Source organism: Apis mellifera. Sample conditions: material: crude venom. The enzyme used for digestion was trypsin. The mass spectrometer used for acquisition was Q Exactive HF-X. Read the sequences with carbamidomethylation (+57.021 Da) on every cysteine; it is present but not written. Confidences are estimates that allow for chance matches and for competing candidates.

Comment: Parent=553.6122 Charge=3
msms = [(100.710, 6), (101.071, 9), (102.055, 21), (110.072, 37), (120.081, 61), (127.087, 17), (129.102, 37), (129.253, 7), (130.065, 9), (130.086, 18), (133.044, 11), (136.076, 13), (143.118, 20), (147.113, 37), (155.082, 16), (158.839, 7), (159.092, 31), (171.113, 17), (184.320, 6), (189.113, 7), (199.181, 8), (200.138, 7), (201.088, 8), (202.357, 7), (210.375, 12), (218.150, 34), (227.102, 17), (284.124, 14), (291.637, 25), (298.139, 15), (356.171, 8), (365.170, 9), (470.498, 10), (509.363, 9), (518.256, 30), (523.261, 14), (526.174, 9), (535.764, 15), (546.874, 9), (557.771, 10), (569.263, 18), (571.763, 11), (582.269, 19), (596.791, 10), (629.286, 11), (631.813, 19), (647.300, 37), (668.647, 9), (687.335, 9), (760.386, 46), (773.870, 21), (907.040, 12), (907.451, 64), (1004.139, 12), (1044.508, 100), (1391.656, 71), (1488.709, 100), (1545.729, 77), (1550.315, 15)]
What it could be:
- LGPEAFHFIEGNEAK: 99%
Modifications: none
Error: +2.9 ppm
Intensity explained: 73%
Protein: alpha-1,2-Mannosidase (LOC100576383, A0A7M7MGP7)
Protein's organism: Apis mellifera
Measured neutral mass: 1657.815 Da
Residues whose order the peaks leave open: A5-F6, G11-E13
Marked peaks: imm E = 102.055, imm H = 110.072, imm F = 120.081, internal GP-CO = 127.087, y1-H2O = 129.102, y1-NH3 = 130.086, a2 = 143.118, y1 = 147.113, internal GP = 155.082, b2 = 171.113, y2-H2O = 200.138, internal EA = 201.088, y2 = 218.150, internal PE = 227.102, internal GPE = 284.124, internal PEA = 298.139, internal AFH = 356.171, y5 = 518.256, internal PEAFH = 582.269, y6-H2O = 629.286, y11++ = 631.813, y6 = 647.300, y12-H2O++ = 687.335, y7 = 760.386, y8 = 907.451, y9 = 1044.508, y12 = 1391.656, y13 = 1488.709, y14 = 1545.729